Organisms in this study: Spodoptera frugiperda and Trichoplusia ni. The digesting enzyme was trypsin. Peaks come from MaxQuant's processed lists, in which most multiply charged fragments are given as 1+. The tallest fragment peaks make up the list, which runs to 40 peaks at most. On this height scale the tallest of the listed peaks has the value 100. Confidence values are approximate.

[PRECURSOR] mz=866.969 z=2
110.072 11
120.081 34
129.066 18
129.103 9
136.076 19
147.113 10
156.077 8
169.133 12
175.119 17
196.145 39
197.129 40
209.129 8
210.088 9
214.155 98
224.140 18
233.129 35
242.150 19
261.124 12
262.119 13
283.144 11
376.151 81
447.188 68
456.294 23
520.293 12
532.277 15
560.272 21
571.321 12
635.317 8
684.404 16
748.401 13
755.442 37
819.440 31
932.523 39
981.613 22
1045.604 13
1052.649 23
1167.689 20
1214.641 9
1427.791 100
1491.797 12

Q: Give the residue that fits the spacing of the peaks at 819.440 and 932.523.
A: The difference is 113.083, which corresponds to leucine or isoleucine (L/I), residue mass 113.084.

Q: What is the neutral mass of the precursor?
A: 1731.923 Da = 2 × (m/z − 1.00728).

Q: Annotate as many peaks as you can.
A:
ion	m/z
y(1)	175.119
y(4)	520.293
y(5)	635.317
y(6)	748.401
y(7)	819.440
y(8)	932.523
y(9)	1045.604
y(13)	1491.797
b(2)	242.150
y(4)-64	456.294
y(5)-64	571.321
y(6)-64	684.404
y(7)-64	755.442
y(9)-64	981.613
y(10)-64	1052.649
y(11)-17	1214.641
y(13)-64	1427.791
b(2)-18	224.140
a(2)	214.155
int. PYD	376.151
int. PYDA	447.188
int. PYDAI	560.272
Y immonium	136.076

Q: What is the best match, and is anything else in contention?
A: {"QIPYDAILALDVVM(+15.99)R": "secure"}

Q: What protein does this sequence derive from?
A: Protein argonaute-1 (LOC118278456, A0A0K0K6W5, Spodoptera frugiperda), residues 201 to 215 (not unique: other genes encoding it, 1).

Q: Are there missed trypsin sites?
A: Zero missed sites.

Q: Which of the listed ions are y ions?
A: y1, y4, y5, y6, y7, y8, y9 and y13.

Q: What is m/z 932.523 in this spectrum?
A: The ion y(8) gives the peak at m/z 932.523; it corresponds to the last 8 residues (LALDVVMR), charge 1+.